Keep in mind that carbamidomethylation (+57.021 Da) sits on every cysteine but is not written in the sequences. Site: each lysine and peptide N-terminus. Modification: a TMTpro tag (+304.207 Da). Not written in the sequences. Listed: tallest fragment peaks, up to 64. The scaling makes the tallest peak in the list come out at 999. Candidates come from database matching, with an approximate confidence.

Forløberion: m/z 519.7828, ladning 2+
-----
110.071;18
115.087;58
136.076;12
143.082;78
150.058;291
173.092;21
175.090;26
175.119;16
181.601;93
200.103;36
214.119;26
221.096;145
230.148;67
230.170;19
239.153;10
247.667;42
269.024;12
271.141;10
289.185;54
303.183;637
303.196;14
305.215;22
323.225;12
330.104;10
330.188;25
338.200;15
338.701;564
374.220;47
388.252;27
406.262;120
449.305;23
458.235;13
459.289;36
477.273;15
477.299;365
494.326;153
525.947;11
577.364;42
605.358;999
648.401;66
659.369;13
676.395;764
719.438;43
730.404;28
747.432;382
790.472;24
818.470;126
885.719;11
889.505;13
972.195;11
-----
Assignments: int(AA-CO) = 115.087, int(AA) = 143.082, y1 = 150.058, int(AQ) = 200.103, int(AAA) = 214.119, y2 = 221.096, int(AQA) = 271.141, intact tag = 305.215, b1 = 406.262, a2 = 449.305, b2-H2O = 459.289, b2 = 477.299, a3 = 577.364, b3 = 605.358, a4 = 648.401, b4-NH3 = 659.369, b4 = 676.395, a5 = 719.438, b5-NH3 = 730.404, b5 = 747.432, a6 = 790.472, b6 = 818.470, b7 = 889.505
Suggested sequence: TAQAAAAM
Probability correct: 0.99
Modifications: only the fixed ones
Monoisotopic mass: 1037.5500 Da
Precursor mass error: +1.0 ppm
Cleavages seen: 7 of 7
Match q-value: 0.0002
Protein: Galactokinase (Galk1, Q9R0N0)
Location: 288-295
Measured neutral mass: 1037.551 Da

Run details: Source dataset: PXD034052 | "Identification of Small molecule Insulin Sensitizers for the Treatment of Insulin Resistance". The analysed material came from Mus musculus. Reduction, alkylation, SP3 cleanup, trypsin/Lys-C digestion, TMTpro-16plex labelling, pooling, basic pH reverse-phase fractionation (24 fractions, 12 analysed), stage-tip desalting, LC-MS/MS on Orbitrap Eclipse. Digestion of the proteins employed trypsin. The instrument was Orbitrap Eclipse, and the fragmentation method was HCD.